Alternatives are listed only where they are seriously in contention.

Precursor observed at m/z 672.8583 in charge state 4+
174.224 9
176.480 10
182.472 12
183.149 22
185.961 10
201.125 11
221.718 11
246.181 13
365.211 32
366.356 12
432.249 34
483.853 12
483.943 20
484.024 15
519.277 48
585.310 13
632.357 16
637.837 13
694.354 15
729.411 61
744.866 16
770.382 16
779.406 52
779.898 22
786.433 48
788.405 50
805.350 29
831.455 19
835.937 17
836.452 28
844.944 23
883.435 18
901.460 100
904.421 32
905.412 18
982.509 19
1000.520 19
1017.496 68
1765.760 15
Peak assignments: 246.18 y(2)+ +VK; 432.25 y(4)+ +GE; 519.28 y(5)+ +S; 632.36 y(6)+ +I; 729.41 y(7)+ +P; 365.21 y(7)++; 786.43 y(8)+ +G; 901.46 y(9)+ +D; 1000.52 y(10)+ +V; 836.45 y(16)++; 805.35 b(7)+; 904.42 b(8)+ +V; 1017.50 b(9)+ +I; 694.35 b(12)++ +KEI; 788.41 b(14)++ +TS; 844.94 b(15)++ +I; 883.44 y(9)-H2O+; 982.51 y(10)-H2O+; 779.41 b(14)-H2O++; 779.90 b(14)-NH3++; 835.94 b(15)-H2O++; 201.13 int SI
Possible sequences:
* EGRDFAEVIKEITSIVDGPISGEVK (99%)
Calculated mass: 2687.4018 Da
Error: +0.9 ppm
Explained intensity: 76%
Cleavages seen: 13 of 24
Stretches of unproven order: E1-E7, K10-I12, T13-S14, G22-E23, V24-K25

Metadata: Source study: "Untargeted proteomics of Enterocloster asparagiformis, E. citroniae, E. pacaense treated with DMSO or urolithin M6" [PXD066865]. Sample conditions: material: cell lysate; treatment: vehicle (DMSO); time: 4 h. Cleaved with trypsin. Spectra from Orbitrap Fusion.